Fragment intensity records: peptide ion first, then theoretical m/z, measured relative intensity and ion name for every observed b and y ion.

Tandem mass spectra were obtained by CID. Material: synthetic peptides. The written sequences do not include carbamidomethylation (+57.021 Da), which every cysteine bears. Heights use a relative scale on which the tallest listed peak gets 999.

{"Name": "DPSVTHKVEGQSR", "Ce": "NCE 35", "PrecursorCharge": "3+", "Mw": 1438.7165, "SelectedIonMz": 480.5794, "peakList": [[521.275, 999, "y9^2"], [614.326, 579, "y11^2"], [576.274, 362, "y5"], [570.810, 331, "y10^2"], [447.231, 222, "y4"], [675.342, 205, "y6"], [432.732, 186, "b8^2"], [402.222, 185, "y7^2"], [470.752, 185, "y8^2"], [300.119, 71, "b3"], [497.254, 66, "b9^2"], [213.087, 65, "b2"], [803.437, 48, "y7"], [383.198, 45, "b7^2"], [338.175, 42, "y6^2"], [662.852, 41, "y12^2"], [500.235, 32, "b5"], [765.389, 31, "b7"], [399.187, 29, "b4"], [637.294, 25, "b6"], [262.151, 19, "y2"], [390.210, 18, "y3"], [525.764, 12, "b10^2"], [175.119, 11, "y1"], [633.310, 10, "b12^2"], [589.794, 7, "b11^2"], [288.640, 4, "y5^2"], [864.457, 3, "b8"], [940.496, 2, "y8"], [319.151, 2, "b6^2"], [1041.544, 1, "y9"], [224.119, 1, "y4^2"]]}

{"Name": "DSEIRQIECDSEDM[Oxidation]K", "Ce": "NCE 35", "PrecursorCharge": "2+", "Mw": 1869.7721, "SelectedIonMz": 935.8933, "peakList": [[1577.638, 999, "b13"], [1246.537, 792, "b10"], [878.380, 597, "y14^2"], [625.250, 391, "y5"], [971.479, 382, "b8"], [770.343, 380, "y12^2"], [1462.611, 307, "b12"], [842.437, 239, "b7"], [294.148, 238, "y2"], [900.307, 184, "y7"], [1131.510, 166, "b9"], [1029.350, 103, "y8"], [601.294, 82, "b5"], [1333.569, 71, "b11"], [729.353, 71, "b6"], [740.277, 66, "y6"], [409.175, 65, "y3"], [1724.674, 50, "b14"], [789.323, 47, "b13^2"], [713.800, 43, "y11^2"], [862.841, 40, "b14^2"], [1142.434, 37, "y9"], [1270.493, 31, "y10"], [332.109, 25, "b3"], [731.809, 22, "b12^2"], [538.218, 22, "y4"], [1426.594, 21, "y11"], [834.864, 16, "y13^2"], [667.288, 12, "b11^2"], [486.243, 9, "b8^2"], [445.193, 7, "b4"], [515.179, 2, "y8^2"], [623.772, 1, "b10^2"], [566.259, 1, "b9^2"], [635.750, 1, "y10^2"], [1539.678, 1, "y12"]]}

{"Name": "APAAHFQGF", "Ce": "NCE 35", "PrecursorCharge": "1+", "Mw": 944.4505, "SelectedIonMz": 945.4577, "peakList": [[723.357, 999, "b7"], [595.299, 784, "b6"], [706.331, 652, "y6"], [780.379, 554, "b8"], [635.294, 470, "y5"], [448.230, 329, "b5"], [777.368, 261, "y7"], [874.421, 131, "y8"], [498.235, 72, "y4"], [351.166, 32, "y3"], [311.171, 18, "b4"]]}

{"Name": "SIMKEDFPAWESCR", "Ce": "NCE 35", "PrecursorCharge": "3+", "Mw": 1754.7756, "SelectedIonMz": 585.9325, "peakList": [[551.224, 999, "y4"], [737.304, 899, "y5"], [422.182, 837, "y3"], [369.155, 814, "y5^2"], [851.397, 740, "b7"], [453.200, 738, "y7^2"], [778.337, 702, "y12^2"], [510.247, 632, "b9^2"], [1019.487, 622, "b9"], [667.808, 609, "b11^2"], [603.287, 432, "b10^2"], [474.728, 347, "b8^2"], [808.341, 227, "y6"], [711.324, 140, "b12^2"], [335.150, 112, "y2"], [704.328, 103, "b6"], [526.735, 100, "y8^2"], [712.817, 86, "y11^2"], [460.259, 85, "b4"], [905.393, 73, "y7"], [201.123, 63, "b2"], [426.202, 39, "b7^2"], [791.339, 37, "b13^2"], [276.116, 27, "y4^2"], [834.879, 24, "y13^2"], [175.119, 24, "y1"], [589.301, 23, "b5"], [1205.566, 22, "b10"], [332.164, 20, "b3"], [648.769, 16, "y10^2"], [211.594, 5, "y3^2"], [948.450, 5, "b8"], [1052.462, 2, "y8"], [295.154, 2, "b5^2"], [1167.489, 1, "y9"]]}

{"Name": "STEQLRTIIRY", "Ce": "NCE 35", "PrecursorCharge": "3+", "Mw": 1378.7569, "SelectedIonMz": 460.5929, "peakList": [[596.346, 999, "y9^2"], [451.266, 365, "y3"], [531.825, 221, "y8^2"], [189.087, 120, "b2"], [411.253, 114, "y6^2"], [665.398, 97, "y5"], [358.190, 87, "b6^2"], [646.870, 78, "y10^2"], [467.795, 59, "y7^2"], [408.714, 25, "b7^2"], [446.188, 25, "b4"], [564.350, 23, "y4"], [182.081, 22, "y1"], [715.373, 16, "b6"], [559.272, 16, "b5"], [318.130, 13, "b3"], [816.421, 12, "b7"], [338.182, 10, "y2"], [333.203, 8, "y5^2"], [226.137, 4, "y3^2"], [521.798, 1, "b9^2"], [929.505, 1, "b8"]]}

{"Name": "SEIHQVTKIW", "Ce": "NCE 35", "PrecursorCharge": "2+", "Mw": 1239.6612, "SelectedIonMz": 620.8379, "peakList": [[518.793, 999, "b9^2"], [923.495, 294, "b8"], [795.400, 252, "b7"], [462.251, 247, "b8^2"], [456.259, 226, "y7^2"], [694.352, 195, "b6"], [595.283, 164, "b5"], [512.801, 160, "y8^2"], [318.181, 146, "y2"], [547.324, 143, "y4"], [1036.579, 140, "b9"], [467.225, 113, "b4"], [205.097, 110, "y1"], [774.451, 90, "y6"], [446.276, 83, "y3"], [646.392, 79, "y5"], [911.510, 60, "y7"], [217.082, 36, "b2"], [577.322, 32, "y9^2"], [398.203, 20, "b7^2"], [330.166, 15, "b3"], [1024.594, 11, "y8"], [347.680, 9, "b6^2"], [298.145, 3, "b5^2"]]}

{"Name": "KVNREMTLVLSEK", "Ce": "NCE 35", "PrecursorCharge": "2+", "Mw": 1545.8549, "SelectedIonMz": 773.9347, "peakList": [[1071.598, 999, "b9"], [1184.682, 839, "b10"], [476.271, 484, "y4"], [972.530, 462, "b8"], [700.882, 446, "b12^2"], [627.357, 445, "b5"], [363.187, 402, "y3"], [709.887, 349, "y12^2"], [536.303, 328, "b9^2"], [575.340, 305, "y5"], [1400.757, 250, "b12"], [498.315, 243, "b4"], [592.845, 228, "b10^2"], [1271.714, 215, "b11"], [758.398, 200, "b6"], [486.768, 172, "b8^2"], [688.424, 157, "y6"], [636.361, 134, "b11^2"], [660.353, 130, "y11^2"], [1049.555, 99, "y9"], [920.512, 95, "y8"], [276.155, 91, "y2"], [789.472, 87, "y7"], [1418.767, 83, "y12"], [430.226, 68, "b7^2"], [859.445, 62, "b7"], [342.214, 46, "b3"], [603.332, 32, "y10^2"], [1319.699, 29, "y11"], [395.239, 21, "y7^2"], [379.703, 17, "b6^2"], [1205.656, 16, "y10"], [525.281, 12, "y9^2"], [228.171, 1, "b2"]]}

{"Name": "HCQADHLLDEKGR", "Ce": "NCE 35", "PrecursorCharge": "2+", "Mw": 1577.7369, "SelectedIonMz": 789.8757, "peakList": [[967.532, 999, "y8"], [721.346, 643, "y12^2"], [612.219, 624, "b5"], [489.278, 566, "y4"], [1090.474, 487, "b9"], [1281.655, 231, "y11"], [1153.596, 207, "y10"], [717.389, 189, "y6"], [298.097, 175, "b2"], [604.305, 165, "y5"], [1082.559, 161, "y9"], [360.235, 156, "y3"], [830.473, 142, "y7"], [975.447, 130, "b8"], [862.362, 124, "b7"], [1219.516, 112, "b10"], [749.278, 88, "b6"], [1347.611, 49, "b11"], [497.193, 49, "b4"], [1441.685, 42, "y12"], [577.302, 29, "y10^2"], [426.155, 25, "b3"], [232.140, 19, "y2"], [674.309, 16, "b11^2"], [484.270, 15, "y8^2"], [1404.632, 13, "b12"], [641.331, 10, "y11^2"], [610.262, 7, "b10^2"], [541.783, 5, "y9^2"], [545.740, 4, "b9^2"], [359.198, 4, "y6^2"], [375.143, 1, "b6^2"]]}